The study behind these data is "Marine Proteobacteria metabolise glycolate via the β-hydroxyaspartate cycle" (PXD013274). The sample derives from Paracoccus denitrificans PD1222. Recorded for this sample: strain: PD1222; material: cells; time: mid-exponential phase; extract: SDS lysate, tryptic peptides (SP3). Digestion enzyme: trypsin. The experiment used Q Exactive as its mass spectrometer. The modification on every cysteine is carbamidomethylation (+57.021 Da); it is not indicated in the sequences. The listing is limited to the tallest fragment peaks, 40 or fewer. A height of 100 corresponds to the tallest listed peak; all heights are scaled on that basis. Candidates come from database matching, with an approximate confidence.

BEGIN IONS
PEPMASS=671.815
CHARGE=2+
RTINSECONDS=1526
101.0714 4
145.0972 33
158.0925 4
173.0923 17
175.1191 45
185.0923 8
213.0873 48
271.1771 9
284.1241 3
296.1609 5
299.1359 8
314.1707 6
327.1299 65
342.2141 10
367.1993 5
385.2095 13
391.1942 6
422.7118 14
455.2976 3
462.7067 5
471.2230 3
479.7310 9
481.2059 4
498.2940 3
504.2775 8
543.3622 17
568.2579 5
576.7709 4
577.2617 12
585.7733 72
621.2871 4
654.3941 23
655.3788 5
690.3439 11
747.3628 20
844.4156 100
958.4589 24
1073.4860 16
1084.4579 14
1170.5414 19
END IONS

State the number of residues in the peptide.
It has 13 residues.

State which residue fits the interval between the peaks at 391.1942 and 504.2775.
A gap of 113.0833 fits leucine or isoleucine (L/I), residue mass 113.0841.

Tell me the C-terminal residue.
R = arginine.

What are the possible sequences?
- TAPDNPGGELTDR (99%)

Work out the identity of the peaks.
175.12 y1; 391.19 y3; 504.28 y4; 690.34 y6; 747.36 y7; 844.42 y8; 422.71 y8^2; 958.46 y9; 479.73 y9^2; 1073.49 y10; 1170.54 y11; 585.77 y11^2; 621.29 y12^2; 173.09 b2; 158.09 y1-NH3; 471.22 y9-NH3^2; 576.77 y11-H2O^2; 577.26 y11-NH3^2; 481.21 b5-H2O; 145.10 a2; 185.09 int PD-CO; 213.09 int PD; 284.12 int APD; 327.13 int PDN